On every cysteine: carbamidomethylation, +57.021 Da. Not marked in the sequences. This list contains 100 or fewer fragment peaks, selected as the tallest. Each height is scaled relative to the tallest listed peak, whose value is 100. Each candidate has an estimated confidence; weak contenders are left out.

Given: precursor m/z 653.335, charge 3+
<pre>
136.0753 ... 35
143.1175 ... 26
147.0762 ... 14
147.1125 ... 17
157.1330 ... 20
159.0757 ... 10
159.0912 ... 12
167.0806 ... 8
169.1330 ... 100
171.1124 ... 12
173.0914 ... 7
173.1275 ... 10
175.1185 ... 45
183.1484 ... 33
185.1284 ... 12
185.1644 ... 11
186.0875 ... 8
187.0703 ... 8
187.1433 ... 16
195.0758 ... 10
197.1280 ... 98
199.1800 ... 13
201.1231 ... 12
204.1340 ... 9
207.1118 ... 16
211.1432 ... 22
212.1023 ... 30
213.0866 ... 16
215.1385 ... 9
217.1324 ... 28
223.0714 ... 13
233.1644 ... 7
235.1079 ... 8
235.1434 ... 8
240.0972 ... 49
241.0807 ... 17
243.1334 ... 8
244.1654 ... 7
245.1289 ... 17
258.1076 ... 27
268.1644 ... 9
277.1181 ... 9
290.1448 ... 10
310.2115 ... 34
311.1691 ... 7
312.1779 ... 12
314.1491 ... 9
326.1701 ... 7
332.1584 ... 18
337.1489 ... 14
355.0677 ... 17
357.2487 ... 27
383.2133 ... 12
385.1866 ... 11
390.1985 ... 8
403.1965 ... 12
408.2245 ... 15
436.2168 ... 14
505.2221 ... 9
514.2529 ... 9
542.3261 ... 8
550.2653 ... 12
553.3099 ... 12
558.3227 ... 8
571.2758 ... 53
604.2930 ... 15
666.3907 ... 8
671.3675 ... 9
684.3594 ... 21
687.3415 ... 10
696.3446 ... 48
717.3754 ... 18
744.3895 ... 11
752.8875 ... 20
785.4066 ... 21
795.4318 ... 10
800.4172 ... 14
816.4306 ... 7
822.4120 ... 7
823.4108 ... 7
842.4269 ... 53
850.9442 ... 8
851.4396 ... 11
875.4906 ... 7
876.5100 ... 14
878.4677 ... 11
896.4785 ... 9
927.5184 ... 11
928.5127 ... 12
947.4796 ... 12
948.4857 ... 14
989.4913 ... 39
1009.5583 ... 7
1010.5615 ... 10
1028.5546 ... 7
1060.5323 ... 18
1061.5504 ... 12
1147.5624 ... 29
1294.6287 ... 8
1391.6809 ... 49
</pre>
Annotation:
* 842.43 = y8
* 571.28 = y5
* 1391.68 = y13
* 240.10 = b2-H2O
* 696.34 = y13++
* 175.12 = y1
* 989.49 = y9
* 310.21 = int(PVL)
* 1147.56 = y11
* 258.11 = b2
* 684.36 = y6
* 785.41 = y7
* 752.89 = y14++
* 332.16 = int(PFS)
* 1060.53 = y10
* 241.08 = b2-NH3
* 436.22 = b4-H2O
* 337.15 = b3-H2O
* 403.20 = int(PFSA)
* 383.21 = y3
* 550.27 = int(PFSAF)
* 312.18 = y2
* 851.44 = y16++ iso1
* 687.34 = y13-H2O++
* 514.25 = y4
* 314.15 = int(PFS-H2O)
* 1294.63 = y12
* 850.94 = y16++
Sequences that fit:
- EQPVLPFSAFGTLGMAHR, confident, 99%
PTMs: none
Chemical formula: C89H136N24O24S
Backbone bonds with an ion: 15 of 17
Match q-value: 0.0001
Order taken from the database: E1-Q2, P3-V4

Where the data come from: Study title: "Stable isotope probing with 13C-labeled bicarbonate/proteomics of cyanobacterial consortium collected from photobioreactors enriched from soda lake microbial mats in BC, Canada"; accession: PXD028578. Experimental condition: organism: cyanobacterial consortium (Candidatus Phormidium alkaliphilum with heterotrophic bacteria); material: cell pellet; treatment: 13C-bicarbonate (2% 13C); setting: stirred photobioreactor, 16:8 h light:dark. Protein cleavage by trypsin. The spectra come from Q Exactive, and fragmentation was by HCD.